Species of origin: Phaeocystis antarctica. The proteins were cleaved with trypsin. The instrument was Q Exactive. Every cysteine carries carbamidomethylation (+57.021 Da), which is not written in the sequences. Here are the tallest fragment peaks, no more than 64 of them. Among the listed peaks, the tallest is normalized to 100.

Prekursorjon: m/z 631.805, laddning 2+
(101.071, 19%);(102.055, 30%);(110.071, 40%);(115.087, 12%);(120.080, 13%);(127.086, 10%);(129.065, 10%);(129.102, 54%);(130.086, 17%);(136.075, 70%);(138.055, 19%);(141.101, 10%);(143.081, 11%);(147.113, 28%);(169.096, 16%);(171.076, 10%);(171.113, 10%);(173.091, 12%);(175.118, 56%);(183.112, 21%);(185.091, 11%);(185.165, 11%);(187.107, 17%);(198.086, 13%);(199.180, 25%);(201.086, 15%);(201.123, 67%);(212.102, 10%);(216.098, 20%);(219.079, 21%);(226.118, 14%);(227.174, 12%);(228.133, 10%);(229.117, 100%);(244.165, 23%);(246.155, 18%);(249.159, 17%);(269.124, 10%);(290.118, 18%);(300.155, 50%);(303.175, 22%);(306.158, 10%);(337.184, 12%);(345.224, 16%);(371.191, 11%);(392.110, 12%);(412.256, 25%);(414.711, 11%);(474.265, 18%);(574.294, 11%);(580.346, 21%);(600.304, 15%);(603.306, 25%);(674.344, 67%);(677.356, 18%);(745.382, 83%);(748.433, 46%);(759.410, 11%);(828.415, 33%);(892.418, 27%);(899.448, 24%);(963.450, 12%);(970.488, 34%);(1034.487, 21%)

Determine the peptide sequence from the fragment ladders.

The precursor ion (m/z 631.805, charge 2+) has a neutral mass of 1261.595 Da.

Series: y; read from: C-terminus; start: water plus a proton (19.018):
y1 175.118: +156.100 = R
y2 246.155: +71.037 = A
y3 345.224: +99.069 = V
y4 474.265: +129.041 = E
y5 603.306: +129.041 = E
y6 674.344: +71.038 = A
y7 745.382: +71.038 = A
y8 892.418: +147.036 = M(+15.99)
y9 963.450: +71.032 = A
y10 1034.487: +71.037 = A
From the final y ion to the full peptide (MH+): 228.12 = possibly D + L/I, or E + V (order not shown)

b series read N-terminus first; origin at a proton (1.007):
b2 229.117: +228.110 = possibly D + L/I, or E + V, or M + P (order not shown)
b3 300.155: +71.038 = A
b4 371.191: +71.036 = A

These steps get as far as (228.110 Da)AAM[+15.9949]AAEEVAR, leaving the gaps open.

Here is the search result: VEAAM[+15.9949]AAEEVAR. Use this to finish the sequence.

The gap of 228.110 is VE, calculated 228.111.
The peptide's calculated mass is 1261.597 Da.

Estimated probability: 99%
Marked peaks: 102.055 is imm. E, 175.118 is y1, 201.123 is a2, 229.117 is b2, 246.155 is y2, 290.118 is AAM[+15.9949] internal, 300.155 is b3, 345.224 is y3, 371.191 is b4, 474.265 is y4, 603.306 is y5, 674.344 is y6, 745.382 is y7, 828.415 is y8-CH4SO, 892.418 is y8, 963.450 is y9, 970.488 is y10-CH4SO, 1034.487 is y10